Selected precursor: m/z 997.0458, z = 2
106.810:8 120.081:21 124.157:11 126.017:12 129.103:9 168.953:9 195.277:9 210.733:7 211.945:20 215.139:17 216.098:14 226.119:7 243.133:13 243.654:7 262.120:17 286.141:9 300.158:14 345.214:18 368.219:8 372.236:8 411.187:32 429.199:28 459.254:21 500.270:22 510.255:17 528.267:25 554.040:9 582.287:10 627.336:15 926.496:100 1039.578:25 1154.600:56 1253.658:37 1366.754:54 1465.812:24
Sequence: ELADVVLVDIPQLENPTK
Chance of being right: 0.99
Modified residues: none; Chemical formula: C89H149N21O30; Share of listed intensity explained: 76%; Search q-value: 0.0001; Taxon: Bacillus subtilis; Precursor neutral mass: 1992.077 Da; Order not fixed by the main ion series: E1-L2, A3-D4, P11-E14, P16-K18
Fragment assignments: {"129.10": "y1-H2O+", "215.14": "a2+", "226.12": "internal-PQ", "243.13": "b2+", "286.14": "internal-ADV", "345.21": "y3+", "411.19": "b4-H2O+", "429.20": "b4+", "459.25": "y4+", "500.27": "a5+", "510.26": "b5-H2O+", "528.27": "b5+", "582.29": "internal-PQLEN", "627.34": "b6+", "926.50": "y8+", "1039.58": "y9+", "1154.60": "y10+", "1253.66": "y11+", "1366.75": "y12+", "1465.81": "y13+"}

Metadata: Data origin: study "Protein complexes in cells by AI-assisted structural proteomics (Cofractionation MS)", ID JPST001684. Source species: Bacillus subtilis subsp. subtilis str. 168. Experimental condition: strain: 168. Digestion protease: trypsin. Instrument of acquisition: Q Exactive.